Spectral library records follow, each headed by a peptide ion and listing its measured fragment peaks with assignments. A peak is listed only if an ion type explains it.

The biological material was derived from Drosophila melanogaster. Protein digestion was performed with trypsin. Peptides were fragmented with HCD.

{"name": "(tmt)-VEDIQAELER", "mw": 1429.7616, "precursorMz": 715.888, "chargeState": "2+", "moz": [102.055,158.093,175.119,230.170,301.243,304.161,573.308,658.397,686.393,814.452,858.468], "intensity": [130,172,615,1000,176,98,555,113,132,175,200], "annotation": ["imm(E)","y1-NH3","y1","whole tag","a1","y2","b3","a4","b4","b5","y7"]}
Est. probability: 98%